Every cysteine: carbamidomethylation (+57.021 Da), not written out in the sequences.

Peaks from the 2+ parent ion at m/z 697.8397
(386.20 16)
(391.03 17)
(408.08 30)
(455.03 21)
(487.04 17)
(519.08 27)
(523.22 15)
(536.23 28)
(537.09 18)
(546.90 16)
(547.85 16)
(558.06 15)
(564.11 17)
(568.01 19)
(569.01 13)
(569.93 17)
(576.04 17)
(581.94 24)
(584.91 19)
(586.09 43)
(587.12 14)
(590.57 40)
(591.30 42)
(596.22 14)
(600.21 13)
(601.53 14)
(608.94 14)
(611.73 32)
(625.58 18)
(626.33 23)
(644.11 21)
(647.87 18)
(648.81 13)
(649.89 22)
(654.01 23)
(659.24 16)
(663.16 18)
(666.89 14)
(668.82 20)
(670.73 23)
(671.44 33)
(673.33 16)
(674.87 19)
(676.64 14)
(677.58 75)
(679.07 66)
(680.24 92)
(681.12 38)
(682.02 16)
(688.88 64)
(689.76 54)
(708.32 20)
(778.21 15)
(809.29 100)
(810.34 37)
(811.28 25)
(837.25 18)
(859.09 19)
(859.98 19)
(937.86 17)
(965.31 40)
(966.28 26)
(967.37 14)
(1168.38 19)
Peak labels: y3 +NFK at 408.08; y5 +GA at 536.23; y7 +IC at 809.29; y9 +GV at 965.31; y11 2+ +SQ at 590.57; b5 at 487.04; b6 +V at 586.09; b8 +IC at 859.09; y3-NH3 at 391.03; p-H2O 2+ at 688.88; b6 13C at 587.12; y7 13C at 810.34; y9 13C at 966.28
Peptide candidates:
1. VDSQGVICGANFK | high, 99%
PTMs: only the fixed ones
Chemical formula: C59H95N17O20S
Calculated mass: 1393.6660 Da
Explained intensity: 28%

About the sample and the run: Digested with trypsin. Fragmentation was carried out by CID. The fragment scans are low resolution (about ±0.5 m/z).